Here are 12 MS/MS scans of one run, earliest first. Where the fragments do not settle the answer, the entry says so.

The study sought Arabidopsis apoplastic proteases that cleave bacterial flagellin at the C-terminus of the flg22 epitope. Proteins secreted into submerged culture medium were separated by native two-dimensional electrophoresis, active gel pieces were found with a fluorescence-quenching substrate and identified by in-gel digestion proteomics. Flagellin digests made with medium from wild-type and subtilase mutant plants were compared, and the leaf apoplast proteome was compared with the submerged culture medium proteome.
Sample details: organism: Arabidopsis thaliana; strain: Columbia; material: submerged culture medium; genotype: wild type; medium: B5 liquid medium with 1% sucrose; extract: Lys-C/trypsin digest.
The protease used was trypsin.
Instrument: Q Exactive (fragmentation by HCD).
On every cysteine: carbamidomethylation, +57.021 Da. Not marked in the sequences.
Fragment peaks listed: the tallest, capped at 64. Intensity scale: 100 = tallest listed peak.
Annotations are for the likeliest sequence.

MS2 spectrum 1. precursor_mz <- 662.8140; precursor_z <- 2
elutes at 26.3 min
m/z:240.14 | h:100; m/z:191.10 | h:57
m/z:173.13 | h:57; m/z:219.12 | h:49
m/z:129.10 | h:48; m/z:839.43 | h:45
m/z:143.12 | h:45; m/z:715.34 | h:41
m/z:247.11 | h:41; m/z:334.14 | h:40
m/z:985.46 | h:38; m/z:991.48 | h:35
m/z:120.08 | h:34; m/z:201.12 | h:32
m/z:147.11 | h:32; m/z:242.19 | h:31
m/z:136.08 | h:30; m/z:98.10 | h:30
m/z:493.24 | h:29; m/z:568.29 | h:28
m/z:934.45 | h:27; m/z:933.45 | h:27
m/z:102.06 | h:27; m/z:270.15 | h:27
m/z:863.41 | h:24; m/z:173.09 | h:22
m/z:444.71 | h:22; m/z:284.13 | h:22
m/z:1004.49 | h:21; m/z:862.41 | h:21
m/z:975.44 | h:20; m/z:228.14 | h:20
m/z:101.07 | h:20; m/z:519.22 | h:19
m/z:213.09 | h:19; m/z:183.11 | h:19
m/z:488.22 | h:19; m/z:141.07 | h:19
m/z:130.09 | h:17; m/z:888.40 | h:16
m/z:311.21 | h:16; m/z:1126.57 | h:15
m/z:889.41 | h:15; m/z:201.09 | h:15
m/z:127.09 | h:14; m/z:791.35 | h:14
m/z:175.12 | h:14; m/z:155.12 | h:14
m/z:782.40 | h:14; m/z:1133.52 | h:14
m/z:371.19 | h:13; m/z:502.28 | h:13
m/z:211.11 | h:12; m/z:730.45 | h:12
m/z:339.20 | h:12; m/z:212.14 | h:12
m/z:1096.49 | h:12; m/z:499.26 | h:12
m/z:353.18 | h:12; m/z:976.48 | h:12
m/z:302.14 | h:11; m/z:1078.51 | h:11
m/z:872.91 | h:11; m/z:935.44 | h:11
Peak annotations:
120.08  imm F
129.10  y1-H2O
130.09  y1-NH3
147.11  y1
183.11  b2-CH4SO
201.12  y2-NH3
219.12  a2
247.11  b2
270.15  b3-CH4SO
334.14  b3
488.22  b5
991.48  y10
1078.51  y11
Candidate peptides:
1. M(+15.99)VSPGSVNDGFAK 90%
Chemical formula: C56H89N15O20S; Error: +0.4 ppm

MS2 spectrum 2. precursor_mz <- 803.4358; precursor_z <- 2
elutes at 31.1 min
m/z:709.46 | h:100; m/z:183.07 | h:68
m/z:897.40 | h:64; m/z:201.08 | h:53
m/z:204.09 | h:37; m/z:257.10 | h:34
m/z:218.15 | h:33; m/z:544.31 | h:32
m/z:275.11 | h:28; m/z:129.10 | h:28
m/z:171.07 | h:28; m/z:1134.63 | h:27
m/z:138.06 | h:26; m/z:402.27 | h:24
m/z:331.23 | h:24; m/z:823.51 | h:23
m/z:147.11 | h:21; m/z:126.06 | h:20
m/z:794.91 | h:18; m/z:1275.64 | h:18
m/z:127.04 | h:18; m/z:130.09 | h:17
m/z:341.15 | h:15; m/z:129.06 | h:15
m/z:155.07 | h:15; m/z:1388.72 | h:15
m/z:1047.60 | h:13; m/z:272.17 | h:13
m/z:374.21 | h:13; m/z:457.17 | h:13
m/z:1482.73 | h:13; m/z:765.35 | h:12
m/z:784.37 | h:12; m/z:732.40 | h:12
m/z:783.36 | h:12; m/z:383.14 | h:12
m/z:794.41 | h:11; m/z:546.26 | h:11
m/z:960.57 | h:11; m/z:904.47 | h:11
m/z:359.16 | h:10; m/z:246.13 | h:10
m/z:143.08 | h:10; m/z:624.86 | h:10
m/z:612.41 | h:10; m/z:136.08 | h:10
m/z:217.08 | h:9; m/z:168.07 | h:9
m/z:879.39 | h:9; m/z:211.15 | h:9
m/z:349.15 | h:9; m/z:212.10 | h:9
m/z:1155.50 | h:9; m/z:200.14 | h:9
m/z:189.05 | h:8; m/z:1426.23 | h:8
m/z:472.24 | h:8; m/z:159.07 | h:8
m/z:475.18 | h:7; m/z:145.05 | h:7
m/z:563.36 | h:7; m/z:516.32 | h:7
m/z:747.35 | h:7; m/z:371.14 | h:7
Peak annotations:
129.10  y1-H2O
130.09  y1-NH3
143.08  b2
147.11  y1
200.14  y2-H2O
211.15  internal PL
212.10  b3-H2O
217.08  internal SE
218.15  y2
331.23  y3
341.15  b4-H2O
359.16  b4
402.27  y4
472.24  b5
546.26  b11^2+
563.36  internal PPLALA
612.41  y6
709.46  y7
732.40  y14^2+
765.35  b8-H2O
783.36  b8
784.37  b8 isotope
823.51  y8
879.39  b9-H2O
897.40  b9
960.57  y9
1047.60  y10
1134.63  y11
1275.64  b13
1388.72  b14
Candidate peptides:
1. AASELSSHNPPLALAK 99%
Chemical formula: C70H116N20O23; Error: +3.0 ppm

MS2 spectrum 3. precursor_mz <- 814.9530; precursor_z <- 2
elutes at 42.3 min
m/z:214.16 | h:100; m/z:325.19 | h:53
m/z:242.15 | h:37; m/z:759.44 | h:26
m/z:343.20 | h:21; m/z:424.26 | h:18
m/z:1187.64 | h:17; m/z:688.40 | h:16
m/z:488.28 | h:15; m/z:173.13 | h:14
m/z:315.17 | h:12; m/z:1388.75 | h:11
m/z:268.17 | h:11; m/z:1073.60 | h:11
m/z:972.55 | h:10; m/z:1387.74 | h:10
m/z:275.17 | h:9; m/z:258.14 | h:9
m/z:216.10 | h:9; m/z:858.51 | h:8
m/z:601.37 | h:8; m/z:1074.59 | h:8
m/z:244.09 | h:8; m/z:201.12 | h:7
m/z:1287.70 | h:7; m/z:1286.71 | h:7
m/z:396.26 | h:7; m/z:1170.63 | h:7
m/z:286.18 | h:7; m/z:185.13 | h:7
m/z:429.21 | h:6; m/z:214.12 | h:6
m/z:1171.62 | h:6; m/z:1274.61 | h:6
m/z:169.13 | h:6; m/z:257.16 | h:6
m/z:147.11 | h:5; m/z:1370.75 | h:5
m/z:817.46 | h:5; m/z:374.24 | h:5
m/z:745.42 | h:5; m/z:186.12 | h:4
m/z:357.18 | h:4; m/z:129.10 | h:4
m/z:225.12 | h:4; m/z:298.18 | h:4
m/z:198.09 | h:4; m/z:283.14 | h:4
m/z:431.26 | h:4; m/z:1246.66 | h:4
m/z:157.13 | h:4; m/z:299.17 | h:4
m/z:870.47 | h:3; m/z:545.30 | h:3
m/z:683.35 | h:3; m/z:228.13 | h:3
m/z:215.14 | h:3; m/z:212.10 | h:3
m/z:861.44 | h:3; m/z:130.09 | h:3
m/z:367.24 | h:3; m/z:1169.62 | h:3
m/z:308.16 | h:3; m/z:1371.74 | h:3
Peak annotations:
129.10  y1-H2O
130.09  y1-NH3
147.11  y1
258.14  b2
374.24  y3
683.35  b12-H2O^2+
745.42  y6
858.51  y7
1073.60  y9
1371.74  y12
Candidate peptides:
1. EKLNASQLELEQVK 60%
2. EKLANSQLELEQVK 30%

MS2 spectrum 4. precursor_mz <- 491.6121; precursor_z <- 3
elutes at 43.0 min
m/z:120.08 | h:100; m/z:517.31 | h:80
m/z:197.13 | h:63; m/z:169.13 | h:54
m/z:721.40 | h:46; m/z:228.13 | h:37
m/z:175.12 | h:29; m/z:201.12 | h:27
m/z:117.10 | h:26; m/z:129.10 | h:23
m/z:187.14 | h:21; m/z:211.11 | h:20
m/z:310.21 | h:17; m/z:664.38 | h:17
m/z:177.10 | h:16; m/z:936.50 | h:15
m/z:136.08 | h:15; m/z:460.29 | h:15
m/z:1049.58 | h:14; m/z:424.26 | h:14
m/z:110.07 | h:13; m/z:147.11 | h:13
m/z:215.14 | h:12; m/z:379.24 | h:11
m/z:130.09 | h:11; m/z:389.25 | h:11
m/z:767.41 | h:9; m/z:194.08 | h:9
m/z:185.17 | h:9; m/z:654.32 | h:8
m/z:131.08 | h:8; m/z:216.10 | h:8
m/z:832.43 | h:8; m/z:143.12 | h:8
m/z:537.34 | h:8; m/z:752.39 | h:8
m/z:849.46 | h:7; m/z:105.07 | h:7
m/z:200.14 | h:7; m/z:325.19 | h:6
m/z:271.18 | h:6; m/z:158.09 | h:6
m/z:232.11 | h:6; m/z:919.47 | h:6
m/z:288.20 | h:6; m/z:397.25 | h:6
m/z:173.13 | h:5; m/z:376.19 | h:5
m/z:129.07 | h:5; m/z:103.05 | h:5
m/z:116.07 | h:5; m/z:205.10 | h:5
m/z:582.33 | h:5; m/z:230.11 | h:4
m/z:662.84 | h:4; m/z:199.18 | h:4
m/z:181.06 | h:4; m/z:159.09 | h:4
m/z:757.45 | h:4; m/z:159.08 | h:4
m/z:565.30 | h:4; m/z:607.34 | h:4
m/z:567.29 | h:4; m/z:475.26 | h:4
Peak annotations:
120.08  imm F
129.07  internal GA
158.09  y1-NH3
169.13  internal PV-CO
173.13  internal IS-CO
175.12  y1
177.10  internal GF-CO
187.14  internal TI-CO
197.13  internal PV
200.14  a2
201.12  internal IS
205.10  internal GF
211.11  b2-NH3
215.14  internal TI
216.10  internal SQ
228.13  b2
230.11  internal GAT
271.18  y2-NH3
288.20  y2
310.21  internal PVI
325.19  b3
389.25  y3
397.25  internal PVIS
424.26  b4
460.29  y4
517.31  y5
537.34  b5
582.33  internal PVISQG
664.38  y6
721.40  y7
832.43  y8-NH3
849.46  y8
919.47  y9-NH3
936.50  y9
1049.58  y10
Candidate peptides:
1. VQPVISQGFGATIR 99%
Chemical formula: C66H109N19O19; Error: -0.2 ppm

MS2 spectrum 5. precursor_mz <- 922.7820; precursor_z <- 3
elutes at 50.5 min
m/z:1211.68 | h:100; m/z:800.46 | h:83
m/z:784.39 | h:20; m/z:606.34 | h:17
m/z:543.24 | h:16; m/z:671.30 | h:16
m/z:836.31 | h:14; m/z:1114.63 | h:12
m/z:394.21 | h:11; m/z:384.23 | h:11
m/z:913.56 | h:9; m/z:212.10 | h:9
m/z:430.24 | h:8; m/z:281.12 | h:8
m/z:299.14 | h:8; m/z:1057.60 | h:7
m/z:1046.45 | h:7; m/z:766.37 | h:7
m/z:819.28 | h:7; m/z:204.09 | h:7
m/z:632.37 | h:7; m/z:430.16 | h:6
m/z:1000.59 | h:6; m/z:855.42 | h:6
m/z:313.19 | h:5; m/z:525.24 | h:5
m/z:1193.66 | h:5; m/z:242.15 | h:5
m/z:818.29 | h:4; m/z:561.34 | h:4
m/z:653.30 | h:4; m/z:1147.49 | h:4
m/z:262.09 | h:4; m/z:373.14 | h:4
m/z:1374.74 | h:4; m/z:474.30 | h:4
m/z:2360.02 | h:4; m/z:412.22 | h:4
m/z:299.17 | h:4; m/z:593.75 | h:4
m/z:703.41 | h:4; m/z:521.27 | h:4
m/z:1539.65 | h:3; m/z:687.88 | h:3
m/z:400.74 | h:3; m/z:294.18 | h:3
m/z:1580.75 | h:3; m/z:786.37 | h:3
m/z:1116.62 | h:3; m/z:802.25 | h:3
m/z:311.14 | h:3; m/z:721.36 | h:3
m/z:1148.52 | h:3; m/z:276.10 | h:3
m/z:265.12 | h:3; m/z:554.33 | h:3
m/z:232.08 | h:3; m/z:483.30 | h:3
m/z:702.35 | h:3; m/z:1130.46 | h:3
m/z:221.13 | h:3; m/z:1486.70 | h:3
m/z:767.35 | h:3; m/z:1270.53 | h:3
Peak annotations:
212.10  internal PGG
262.09  b2
265.12  internal TY
276.10  internal QM(+15.99)
299.14  internal PGGS
400.74  y8^2+
474.30  y4
561.34  y5
606.34  y13^2+
632.37  y6
687.88  y14^2+
703.41  y7
800.46  y8
818.29  b7-H2O
819.28  b7-NH3
836.31  b7
913.56  y9
1000.59  y10
1046.45  b9
1057.60  y11
1114.63  y12
1130.46  b10-NH3
1147.49  b10
1193.66  y13-H2O
1211.68  y13
1374.74  y14
Candidate peptides:
1. TCNGQM(+15.99)QPLTGSTYPGGSLPAASIVSR 99%
Chemical formula: C115H188N34O41S2; Error: +4.7 ppm

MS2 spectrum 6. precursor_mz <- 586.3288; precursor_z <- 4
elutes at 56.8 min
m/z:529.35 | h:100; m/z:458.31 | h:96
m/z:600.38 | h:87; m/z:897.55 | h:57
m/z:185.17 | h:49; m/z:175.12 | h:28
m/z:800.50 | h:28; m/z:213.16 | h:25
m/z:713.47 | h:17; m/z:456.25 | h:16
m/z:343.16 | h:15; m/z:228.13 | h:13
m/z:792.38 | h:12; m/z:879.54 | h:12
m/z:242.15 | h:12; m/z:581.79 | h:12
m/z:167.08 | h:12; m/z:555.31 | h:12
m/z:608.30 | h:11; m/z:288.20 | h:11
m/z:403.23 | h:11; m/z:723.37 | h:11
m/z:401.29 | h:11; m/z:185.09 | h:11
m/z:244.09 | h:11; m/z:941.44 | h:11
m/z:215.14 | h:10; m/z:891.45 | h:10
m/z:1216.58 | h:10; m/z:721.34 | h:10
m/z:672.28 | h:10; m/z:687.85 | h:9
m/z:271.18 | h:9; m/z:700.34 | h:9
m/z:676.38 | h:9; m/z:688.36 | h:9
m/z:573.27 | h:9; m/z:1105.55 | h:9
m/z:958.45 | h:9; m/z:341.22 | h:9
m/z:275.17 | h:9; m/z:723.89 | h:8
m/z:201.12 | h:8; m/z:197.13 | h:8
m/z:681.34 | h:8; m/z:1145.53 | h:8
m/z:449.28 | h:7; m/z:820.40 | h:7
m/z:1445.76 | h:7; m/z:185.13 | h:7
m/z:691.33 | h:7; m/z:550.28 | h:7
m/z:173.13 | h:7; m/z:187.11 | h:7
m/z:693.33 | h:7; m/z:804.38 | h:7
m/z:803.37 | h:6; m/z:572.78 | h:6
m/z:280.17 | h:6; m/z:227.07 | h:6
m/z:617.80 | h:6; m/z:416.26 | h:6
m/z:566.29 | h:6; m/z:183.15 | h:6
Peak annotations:
167.08  internal PS-H2O
173.13  internal SL-CO
175.12  y1
185.09  internal PS
185.13  internal LA
185.17  a2
201.12  internal SL
213.16  b2
228.13  internal VQ
242.15  internal AGL
244.09  internal QD
271.18  y2-NH3
288.20  y2
341.22  b3
343.16  internal VQD
401.29  y3
449.28  y9^2+
456.25  b4
458.31  y4
529.35  y5
555.31  b5
600.38  y6
713.47  y7
723.37  b13^2+
800.50  y8
879.54  y9-H2O
897.55  y9
1445.76  b13
Candidate peptides:
1. IVQDVVNQHINNAPSLAAGLIR 99%
Chemical formula: C102H172N32O31; Error: -0.2 ppm

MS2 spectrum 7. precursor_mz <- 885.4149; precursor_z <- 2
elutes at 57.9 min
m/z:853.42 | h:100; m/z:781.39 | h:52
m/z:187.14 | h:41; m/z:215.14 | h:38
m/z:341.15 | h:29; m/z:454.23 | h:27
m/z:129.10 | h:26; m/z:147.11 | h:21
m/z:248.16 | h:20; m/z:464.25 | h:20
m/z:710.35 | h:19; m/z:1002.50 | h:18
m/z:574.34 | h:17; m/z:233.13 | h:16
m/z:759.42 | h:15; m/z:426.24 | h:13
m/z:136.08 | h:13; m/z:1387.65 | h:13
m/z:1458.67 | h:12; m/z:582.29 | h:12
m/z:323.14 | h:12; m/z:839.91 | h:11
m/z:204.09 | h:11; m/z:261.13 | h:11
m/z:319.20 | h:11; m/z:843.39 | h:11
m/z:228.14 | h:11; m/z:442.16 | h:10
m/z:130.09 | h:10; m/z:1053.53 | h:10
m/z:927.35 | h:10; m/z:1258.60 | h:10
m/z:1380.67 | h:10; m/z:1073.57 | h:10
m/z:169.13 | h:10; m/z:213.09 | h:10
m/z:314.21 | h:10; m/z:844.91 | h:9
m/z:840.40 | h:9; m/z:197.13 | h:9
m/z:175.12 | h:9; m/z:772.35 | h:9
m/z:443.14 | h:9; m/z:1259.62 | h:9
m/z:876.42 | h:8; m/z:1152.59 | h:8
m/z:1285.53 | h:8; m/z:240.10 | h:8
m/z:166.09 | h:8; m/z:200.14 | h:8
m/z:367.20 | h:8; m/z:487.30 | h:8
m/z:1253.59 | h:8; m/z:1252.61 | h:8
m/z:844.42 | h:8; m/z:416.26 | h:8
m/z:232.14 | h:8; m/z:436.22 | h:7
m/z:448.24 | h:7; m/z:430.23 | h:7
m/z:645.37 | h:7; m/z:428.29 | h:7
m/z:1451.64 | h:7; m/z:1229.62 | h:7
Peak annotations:
129.10  y1-H2O
130.09  y1-NH3
147.11  y1
197.13  b2-CH4SO
233.13  a2
248.16  y2
261.13  b2
319.20  y3
430.23  y4-H2O
448.24  y4
853.42  prec-CH4SO^2+
876.42  prec-H2O^2+
1258.60  b10-CH4SO
1380.67  y11
1387.65  b11-CH4SO
1451.64  b11
1458.67  b12-CH4SO
Candidate peptides:
1. M(+15.99)LEEIEREFEEATK 90%
Chemical formula: C75H120N18O29S; Error: -2.1 ppm

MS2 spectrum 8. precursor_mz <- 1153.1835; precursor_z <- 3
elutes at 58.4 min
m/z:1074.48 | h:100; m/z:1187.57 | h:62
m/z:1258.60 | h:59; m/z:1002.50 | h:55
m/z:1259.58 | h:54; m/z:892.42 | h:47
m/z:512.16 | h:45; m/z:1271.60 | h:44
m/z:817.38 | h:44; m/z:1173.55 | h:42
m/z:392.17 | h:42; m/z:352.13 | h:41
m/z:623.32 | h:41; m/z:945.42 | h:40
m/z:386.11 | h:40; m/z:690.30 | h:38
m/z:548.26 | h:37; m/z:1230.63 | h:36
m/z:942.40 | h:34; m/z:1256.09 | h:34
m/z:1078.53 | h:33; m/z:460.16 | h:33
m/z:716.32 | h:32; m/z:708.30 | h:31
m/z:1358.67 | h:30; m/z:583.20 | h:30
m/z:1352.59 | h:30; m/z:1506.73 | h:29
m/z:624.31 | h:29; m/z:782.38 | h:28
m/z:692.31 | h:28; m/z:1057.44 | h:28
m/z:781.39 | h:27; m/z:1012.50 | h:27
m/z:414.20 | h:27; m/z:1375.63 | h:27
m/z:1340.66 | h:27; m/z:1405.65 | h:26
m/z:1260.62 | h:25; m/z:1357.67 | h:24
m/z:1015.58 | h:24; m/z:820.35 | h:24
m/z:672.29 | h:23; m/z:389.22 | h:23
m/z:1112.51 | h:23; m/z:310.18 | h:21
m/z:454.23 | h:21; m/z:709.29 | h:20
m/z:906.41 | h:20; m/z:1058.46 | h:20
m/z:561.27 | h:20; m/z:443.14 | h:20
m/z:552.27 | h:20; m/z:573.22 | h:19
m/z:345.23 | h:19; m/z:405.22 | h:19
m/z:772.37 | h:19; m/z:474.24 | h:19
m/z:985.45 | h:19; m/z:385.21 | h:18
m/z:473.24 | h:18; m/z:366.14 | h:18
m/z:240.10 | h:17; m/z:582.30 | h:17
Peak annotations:
310.18  y2
385.21  internal GEVV
473.24  y3
573.22  b6-H2O
672.29  b7-H2O
690.30  b7
716.32  y5
817.38  y6
945.42  y7
1057.44  y8-NH3
1074.48  y8
1187.57  y9
1258.60  y10
1271.60  b13-H2O
1375.63  y25-H2O^2+
1405.65  y11
1506.73  y12
Candidate peptides:
1. TSSEGEVVLNGSESTSDNASTFAIEQTNEYYK 90%
Chemical formula: C145H221N37O61; Error: -1.2 ppm

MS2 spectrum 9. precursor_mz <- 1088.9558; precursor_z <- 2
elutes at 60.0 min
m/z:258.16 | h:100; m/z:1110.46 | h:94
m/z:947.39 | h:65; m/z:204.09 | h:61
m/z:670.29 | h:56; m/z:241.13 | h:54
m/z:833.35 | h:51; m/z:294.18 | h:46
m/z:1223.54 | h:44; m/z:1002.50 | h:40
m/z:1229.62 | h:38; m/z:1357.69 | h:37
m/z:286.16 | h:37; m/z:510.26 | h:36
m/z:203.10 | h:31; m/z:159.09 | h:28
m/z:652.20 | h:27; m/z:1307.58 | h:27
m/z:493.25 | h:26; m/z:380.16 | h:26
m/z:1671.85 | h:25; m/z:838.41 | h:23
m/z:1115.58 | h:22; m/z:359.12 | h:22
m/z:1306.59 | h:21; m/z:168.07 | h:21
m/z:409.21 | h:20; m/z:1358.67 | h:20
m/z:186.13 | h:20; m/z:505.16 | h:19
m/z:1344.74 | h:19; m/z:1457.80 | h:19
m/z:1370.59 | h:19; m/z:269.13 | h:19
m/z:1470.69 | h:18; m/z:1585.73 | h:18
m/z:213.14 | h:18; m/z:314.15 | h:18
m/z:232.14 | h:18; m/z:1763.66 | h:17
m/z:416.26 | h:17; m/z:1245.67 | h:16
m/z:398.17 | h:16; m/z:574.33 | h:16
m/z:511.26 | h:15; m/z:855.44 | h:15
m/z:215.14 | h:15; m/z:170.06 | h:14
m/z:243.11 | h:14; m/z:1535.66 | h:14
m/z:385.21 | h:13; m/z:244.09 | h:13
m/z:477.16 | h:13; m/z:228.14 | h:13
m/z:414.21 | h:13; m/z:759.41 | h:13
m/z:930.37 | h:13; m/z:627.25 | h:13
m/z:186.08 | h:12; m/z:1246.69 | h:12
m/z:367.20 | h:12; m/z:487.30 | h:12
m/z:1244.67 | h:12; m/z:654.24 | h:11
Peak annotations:
159.09  imm W
258.16  a2
286.16  b2
294.18  y2
359.12  internal QDD
409.21  y3
414.21  b3
510.26  y4
627.25  b5-NH3
670.29  y5
833.35  y6
930.37  y7-NH3
947.39  y7
1110.46  y8
1223.54  y9
1306.59  y10-CH4SO
1370.59  y10
Candidate peptides:
1. WVQDDYM(+15.99)IYNYCTDFK 99%
Chemical formula: C99H133N21O31S2; Error: +2.4 ppm

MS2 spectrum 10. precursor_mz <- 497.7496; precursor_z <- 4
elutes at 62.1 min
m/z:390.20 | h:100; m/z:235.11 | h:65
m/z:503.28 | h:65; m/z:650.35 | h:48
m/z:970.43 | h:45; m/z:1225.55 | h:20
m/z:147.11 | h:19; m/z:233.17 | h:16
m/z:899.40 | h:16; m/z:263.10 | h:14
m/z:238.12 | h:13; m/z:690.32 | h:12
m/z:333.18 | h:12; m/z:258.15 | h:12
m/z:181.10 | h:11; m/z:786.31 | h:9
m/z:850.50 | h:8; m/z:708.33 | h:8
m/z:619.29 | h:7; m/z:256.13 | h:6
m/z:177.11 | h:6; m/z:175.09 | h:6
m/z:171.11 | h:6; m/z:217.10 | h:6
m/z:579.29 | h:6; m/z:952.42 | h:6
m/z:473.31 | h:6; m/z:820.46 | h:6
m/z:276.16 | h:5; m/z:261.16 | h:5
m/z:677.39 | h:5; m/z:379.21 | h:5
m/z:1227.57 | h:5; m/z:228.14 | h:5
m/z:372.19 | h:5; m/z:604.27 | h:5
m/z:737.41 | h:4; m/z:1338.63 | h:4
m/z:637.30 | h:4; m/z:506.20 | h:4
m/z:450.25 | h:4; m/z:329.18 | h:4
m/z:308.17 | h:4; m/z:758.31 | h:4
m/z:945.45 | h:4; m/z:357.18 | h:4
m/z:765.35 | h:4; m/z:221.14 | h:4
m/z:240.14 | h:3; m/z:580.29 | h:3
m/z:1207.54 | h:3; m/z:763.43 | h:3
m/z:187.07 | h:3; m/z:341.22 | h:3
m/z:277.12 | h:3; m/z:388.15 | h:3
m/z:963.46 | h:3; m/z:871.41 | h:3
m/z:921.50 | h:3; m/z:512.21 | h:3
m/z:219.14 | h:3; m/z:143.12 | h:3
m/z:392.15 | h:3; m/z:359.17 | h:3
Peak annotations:
143.12  internal GL-CO
147.11  y1
171.11  internal GL
187.07  internal GE
228.14  internal LGG
233.17  internal LF-CO
235.11  a2
238.12  internal PTG-H2O
256.13  internal PTG
258.15  y2-H2O
261.16  internal LF
263.10  b2
276.16  y2
277.12  internal FE
308.17  internal GHL
333.18  y3
357.18  internal LGGE
372.19  y4-H2O
379.21  internal AGHL
390.20  y4
392.15  b3
503.28  y5
604.27  b12-H2O^2+
650.35  y6
763.43  y7
786.31  b7
820.46  y8
899.40  b8
921.50  y9
952.42  b9-H2O
970.43  b9
1207.54  b12-H2O
1225.55  b12
1338.63  b13
Candidate peptides:
1. DFEEAGHLAPTGLFLGGEK 99%
Chemical formula: C90H134N22O29; Error: +0.3 ppm

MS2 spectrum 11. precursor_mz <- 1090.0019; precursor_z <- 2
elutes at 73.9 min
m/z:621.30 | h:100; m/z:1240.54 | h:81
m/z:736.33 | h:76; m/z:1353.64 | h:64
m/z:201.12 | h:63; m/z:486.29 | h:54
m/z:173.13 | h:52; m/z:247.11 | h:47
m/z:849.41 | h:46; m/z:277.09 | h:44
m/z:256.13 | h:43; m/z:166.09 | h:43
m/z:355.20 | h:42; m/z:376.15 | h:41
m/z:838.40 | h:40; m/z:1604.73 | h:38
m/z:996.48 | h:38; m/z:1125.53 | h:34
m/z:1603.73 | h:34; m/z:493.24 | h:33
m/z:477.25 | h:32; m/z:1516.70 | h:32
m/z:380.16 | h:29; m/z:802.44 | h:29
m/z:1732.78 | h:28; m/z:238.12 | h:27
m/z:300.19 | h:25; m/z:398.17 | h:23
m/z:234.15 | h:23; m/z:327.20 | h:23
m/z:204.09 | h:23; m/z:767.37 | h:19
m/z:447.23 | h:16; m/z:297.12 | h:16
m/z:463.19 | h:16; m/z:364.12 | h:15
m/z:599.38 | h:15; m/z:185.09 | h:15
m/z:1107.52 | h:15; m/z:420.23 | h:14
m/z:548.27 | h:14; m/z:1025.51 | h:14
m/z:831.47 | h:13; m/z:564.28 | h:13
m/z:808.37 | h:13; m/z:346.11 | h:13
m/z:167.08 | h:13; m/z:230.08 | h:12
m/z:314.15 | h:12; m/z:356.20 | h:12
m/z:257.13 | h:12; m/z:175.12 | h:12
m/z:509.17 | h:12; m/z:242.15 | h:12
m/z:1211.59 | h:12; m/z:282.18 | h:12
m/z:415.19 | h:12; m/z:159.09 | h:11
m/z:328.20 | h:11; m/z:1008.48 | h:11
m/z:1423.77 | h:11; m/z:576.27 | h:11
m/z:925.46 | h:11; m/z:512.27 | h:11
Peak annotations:
159.09  imm W
173.13  a2
201.12  b2
234.15  y2
247.11  internal VM(+15.99)
277.09  internal M(+15.99)E
282.18  b3-H2O
300.19  b3
346.11  internal M(+15.99)ES-H2O
364.12  internal M(+15.99)ES
376.15  internal VM(+15.99)E
420.23  y3
447.23  b4
463.19  internal VM(+15.99)ES
477.25  y4
548.27  a5
564.28  y5
576.27  b5
621.30  y6
736.33  y7
849.41  y8
996.48  y9
1107.52  y10-H2O
1125.53  y10
1240.54  y11
1353.64  y12
1516.70  y13
1603.73  y14
1604.73  y14 isotope
1732.78  y15
Candidate peptides:
1. TVVM(+15.99)ESYIDEFIDGSGWSK 99%
Chemical formula: C97H143N21O34S; Error: +3.0 ppm

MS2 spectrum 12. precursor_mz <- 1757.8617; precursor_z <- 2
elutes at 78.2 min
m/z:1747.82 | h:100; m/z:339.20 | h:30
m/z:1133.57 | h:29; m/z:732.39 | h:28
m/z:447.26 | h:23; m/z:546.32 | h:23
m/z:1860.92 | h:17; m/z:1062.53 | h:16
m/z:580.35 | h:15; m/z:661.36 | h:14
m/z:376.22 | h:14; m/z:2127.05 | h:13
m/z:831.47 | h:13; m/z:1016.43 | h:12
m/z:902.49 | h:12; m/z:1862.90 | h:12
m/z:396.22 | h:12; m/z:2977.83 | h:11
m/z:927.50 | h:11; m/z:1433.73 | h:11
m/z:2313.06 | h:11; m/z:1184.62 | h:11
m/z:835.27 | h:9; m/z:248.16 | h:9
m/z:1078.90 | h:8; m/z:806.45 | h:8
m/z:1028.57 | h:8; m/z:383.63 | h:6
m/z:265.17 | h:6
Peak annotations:
248.16  y2
339.20  internal PLQ
376.22  y4
396.22  internal PLQG
447.26  y5
546.32  y6
580.35  internal PLQGLA
661.36  y7
732.39  y8
831.47  y9
902.49  y10
927.50  b9-H2O
1062.53  y11
1133.57  y12
1184.62  b12-H2O
1433.73  y15
1747.82  y18
1860.92  y19
2313.06  y23
Candidate peptides:
1. YTTPLQGLAGTVSTTYLPGCSNVACAVADVAGATK 90%
Chemical formula: C151H244N40O52S2; Error: -0.9 ppm